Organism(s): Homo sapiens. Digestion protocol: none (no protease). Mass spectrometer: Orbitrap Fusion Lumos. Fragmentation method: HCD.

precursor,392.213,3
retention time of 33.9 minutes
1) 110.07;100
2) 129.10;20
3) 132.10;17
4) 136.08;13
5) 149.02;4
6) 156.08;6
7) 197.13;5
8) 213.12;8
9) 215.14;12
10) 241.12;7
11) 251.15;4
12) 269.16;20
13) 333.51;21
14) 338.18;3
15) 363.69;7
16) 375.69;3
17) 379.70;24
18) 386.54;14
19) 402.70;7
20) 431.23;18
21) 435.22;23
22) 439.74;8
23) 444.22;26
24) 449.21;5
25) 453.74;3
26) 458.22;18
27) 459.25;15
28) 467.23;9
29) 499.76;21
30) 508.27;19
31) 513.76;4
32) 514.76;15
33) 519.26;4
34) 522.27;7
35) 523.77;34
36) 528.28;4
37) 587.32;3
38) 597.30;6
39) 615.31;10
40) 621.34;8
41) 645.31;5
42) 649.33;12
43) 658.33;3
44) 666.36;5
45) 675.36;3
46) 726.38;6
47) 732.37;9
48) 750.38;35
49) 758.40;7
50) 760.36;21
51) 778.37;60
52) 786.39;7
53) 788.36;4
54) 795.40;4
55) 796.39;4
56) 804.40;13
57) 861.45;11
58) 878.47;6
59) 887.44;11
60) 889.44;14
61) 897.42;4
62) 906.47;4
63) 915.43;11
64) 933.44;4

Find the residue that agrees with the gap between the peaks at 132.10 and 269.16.
The separation is 137.06, consistent with histidine (H) at residue mass 137.06.

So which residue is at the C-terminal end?
Leucine or isoleucine, i.e. L/I.

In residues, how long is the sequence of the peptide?
Residue count: 9.

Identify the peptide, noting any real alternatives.
KELERSYHL (confidence 99%)

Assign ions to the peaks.
Imm-H at 110.07, y1 at 132.10, Imm-Y at 136.08, b2-NH3 at 241.12, y2-H2O at 251.15, y2 at 269.16, y5 2+ at 338.18, b6-NH3 2+ at 363.69, prec-NH3 3+ at 386.54, y6 2+ at 402.70, b7 2+ at 453.74, y7 2+ at 459.25, b8-NH3 2+ at 513.76, y8-H2O 2+ at 514.76, y4 at 519.26, b8 2+ at 522.27, y8 2+ at 523.77, int(ELER) at 528.28, y5-NH3 at 658.33, y5 at 675.36, b6-NH3 at 726.38, y6-H2O at 786.39, y6 at 804.40, a7 at 878.47, b7-NH3 at 889.44, b7 at 906.47

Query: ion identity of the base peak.
mz=110.07; ion=Imm-H; description=the immonium ion of histidine